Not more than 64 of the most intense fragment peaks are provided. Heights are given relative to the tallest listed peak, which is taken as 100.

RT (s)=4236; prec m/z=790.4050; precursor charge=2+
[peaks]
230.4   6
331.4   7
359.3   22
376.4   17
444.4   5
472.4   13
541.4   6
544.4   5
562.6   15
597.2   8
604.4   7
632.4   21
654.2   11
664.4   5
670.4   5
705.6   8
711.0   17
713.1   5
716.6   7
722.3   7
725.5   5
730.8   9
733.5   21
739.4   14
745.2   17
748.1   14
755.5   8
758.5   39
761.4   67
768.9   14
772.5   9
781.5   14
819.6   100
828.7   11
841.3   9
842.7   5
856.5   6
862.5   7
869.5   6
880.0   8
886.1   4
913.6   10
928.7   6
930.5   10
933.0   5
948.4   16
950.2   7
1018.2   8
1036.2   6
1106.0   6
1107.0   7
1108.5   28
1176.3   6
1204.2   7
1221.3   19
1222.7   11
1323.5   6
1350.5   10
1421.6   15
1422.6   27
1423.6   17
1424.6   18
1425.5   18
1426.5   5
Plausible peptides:
  (+229.16)-ELC(+57.02)EPC(+57.02)WK(+229.16) (0.99)
Mods: a TMT 6/10/11-plex tag on the N-terminus, carbamidomethylation on C3, carbamidomethylation on C6 and a TMT 6/10/11-plex tag on K8; Formula: C64[13C]8H112N14[15N]2O19S2; Monoisotopic mass: 1578.7940 Da; Precursor mass error: +0.9 ppm; Bonds covered: 7 of 7; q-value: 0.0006; Species: Homo sapiens
What each peak is: y4 at 819.6; b4 at 761.4; y6 at 1108.5; b1 at 359.3; a4 at 733.5; b3 at 632.4; y1 at 376.4; y5 at 948.4; y2 at 562.6; precursor-H2O²⁺ at 781.5; b2 at 472.4; y5-H2O at 930.5; a1 at 331.4; y3 at 722.3; a3 at 604.4; y2-H2O at 544.4; a2 at 444.4

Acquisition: The sample was prepared from Homo sapiens. Recorded for this sample: run type: fraction series; material: hiPSC-derived pancreatic endocrine cells and adult pancreatic islets (mixed in TMT pool); extract: basic pH reversed-phase peptide fraction. Peptides were generated by digestion with trypsin. MS instrument: Orbitrap Fusion | fragmentation: CID. Fragment m/z values are accurate only to about 0.5.